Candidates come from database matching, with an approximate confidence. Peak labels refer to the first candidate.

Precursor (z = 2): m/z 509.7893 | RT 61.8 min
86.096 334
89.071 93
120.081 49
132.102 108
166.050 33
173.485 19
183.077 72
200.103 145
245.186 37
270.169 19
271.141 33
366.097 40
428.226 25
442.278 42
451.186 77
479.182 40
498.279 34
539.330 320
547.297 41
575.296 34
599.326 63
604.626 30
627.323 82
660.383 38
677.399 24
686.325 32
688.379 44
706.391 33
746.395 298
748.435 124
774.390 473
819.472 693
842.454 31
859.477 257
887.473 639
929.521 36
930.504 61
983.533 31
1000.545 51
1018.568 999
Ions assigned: 86.096 [imm. L/I], 120.081 [imm. F], 132.102 [y1], 183.077 [b2-NH3], 200.103 [b2], 245.186 [y2], 271.141 [b3], 428.226 [internal AARE], 498.279 [b5], 599.326 [a6], 627.323 [b6], 677.399 [y5], 746.395 [a7], 748.435 [y6], 774.390 [b7], 819.472 [y7], 859.477 [a8], 887.473 [b8], 929.521 [y8-H2O], 930.504 [y8-NH3], 1018.568 [precursor]
Likeliest peptide: AQAAREFIL
Confidence: very strong
Modified residues: none
Chemical formula: C46H75N13O13
Theoretical neutral mass: 1017.5607 Da
Backbone bonds with an ion: 7 of 8
Precursor neutral mass: 1017.564 Da
Residues the ladder does not order: A1-Q2

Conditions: The sample comes from Homo sapiens. The sample: run type: fraction series; strain: SK-N-MC expressing HLA-A*02:01; material: cells; health: Ewing sarcoma; treatment: untreated; extract: HLA class I peptides (bb7.2 immunoprecipitation); fraction: 4. There was no protease digestion in this experiment. Acquisition was done on Orbitrap Fusion.